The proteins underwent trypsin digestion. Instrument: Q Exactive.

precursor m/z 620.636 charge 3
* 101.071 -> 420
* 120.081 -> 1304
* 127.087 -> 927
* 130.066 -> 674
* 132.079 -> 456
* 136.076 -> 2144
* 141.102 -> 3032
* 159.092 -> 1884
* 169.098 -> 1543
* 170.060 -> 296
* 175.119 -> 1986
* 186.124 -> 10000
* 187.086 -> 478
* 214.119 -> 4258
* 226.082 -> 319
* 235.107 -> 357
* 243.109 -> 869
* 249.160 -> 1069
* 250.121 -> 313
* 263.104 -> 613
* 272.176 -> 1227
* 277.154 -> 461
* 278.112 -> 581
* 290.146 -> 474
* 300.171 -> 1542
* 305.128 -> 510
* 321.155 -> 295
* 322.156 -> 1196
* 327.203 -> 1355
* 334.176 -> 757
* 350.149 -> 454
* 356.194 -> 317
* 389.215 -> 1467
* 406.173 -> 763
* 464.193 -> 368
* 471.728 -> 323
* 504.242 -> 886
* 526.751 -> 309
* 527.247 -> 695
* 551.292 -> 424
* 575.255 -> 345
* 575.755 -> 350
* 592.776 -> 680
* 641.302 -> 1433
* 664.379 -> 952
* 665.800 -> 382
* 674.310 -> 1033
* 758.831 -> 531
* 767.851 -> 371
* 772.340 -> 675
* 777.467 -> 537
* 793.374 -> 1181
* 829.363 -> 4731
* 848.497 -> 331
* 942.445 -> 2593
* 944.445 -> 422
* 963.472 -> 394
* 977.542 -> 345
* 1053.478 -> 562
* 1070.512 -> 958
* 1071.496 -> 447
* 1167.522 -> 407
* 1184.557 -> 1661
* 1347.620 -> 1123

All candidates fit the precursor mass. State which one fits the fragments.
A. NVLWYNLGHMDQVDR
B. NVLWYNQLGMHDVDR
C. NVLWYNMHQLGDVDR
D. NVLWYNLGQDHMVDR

B: NVLWYNQLGMHDVDR.

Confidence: secure, 99%
Identified fragments:
  101.071 immonium Q
  136.076 immonium Y
  159.092 immonium W
  175.119 y1
  186.124 a2
  214.119 b2
  243.109 internal NQ
  250.121 internal YN-CO
  272.176 internal LW-CO
  278.112 internal YN
  290.146 y2
  300.171 internal LW
  321.155 y5++
  322.156 internal WY-CO
  327.203 b3
  350.149 internal WY
  356.194 internal NQL
  389.215 y3
  406.173 internal YNQ
  464.193 internal WYN
  471.728 y8++
  504.242 y4
  526.751 y9-H2O++
  527.247 y9-NH3++
  592.776 y10++
  641.302 y5
  665.800 y11-NH3++
  674.310 y11++
  758.831 y12-NH3++
  772.340 y6
  829.363 y7
  942.445 y8
  1053.478 y9-NH3
  1070.512 y9
  1167.522 y10-NH3
  1184.557 y10
  1347.620 y11